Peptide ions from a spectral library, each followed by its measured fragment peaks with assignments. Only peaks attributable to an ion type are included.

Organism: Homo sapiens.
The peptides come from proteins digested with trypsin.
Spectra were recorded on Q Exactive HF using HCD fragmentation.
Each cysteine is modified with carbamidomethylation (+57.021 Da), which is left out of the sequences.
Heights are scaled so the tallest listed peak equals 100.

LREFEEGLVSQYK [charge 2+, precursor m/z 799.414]
(129.103;65) [y1-H2O]
(130.087;38) [y1-NH3]
(136.076;67) [imm. Y]
(147.113;76) [y1]
(216.097;27) [SQ internal]
(253.165;17) [b2-NH3]
(310.177;92) [y2]
(420.223;17) [y3-H2O]
(421.208;17) [y3-NH3]
(487.751;22) [b8 2+]
(525.269;63) [y4]
(675.346;20) [b5]
(790.408;16) [parent-H2O 2+]
(790.904;27) [parent-NH3 2+]
(791.411;30) [parent-NH3 2+ isotope]
(804.390;27) [b6]
(861.410;44) [b7]
(946.500;27) [a8]
(974.496;100) [b8]
(1045.568;43) [a9]
(1073.563;86) [b9]
(1142.589;29) [b10-H2O]
(1160.586;68) [b10]
(1260.655;36) [a11]
(1288.656;96) [b11]
(1451.720;24) [b12]
(1452.721;27) [b12 isotope]
Confidence: confident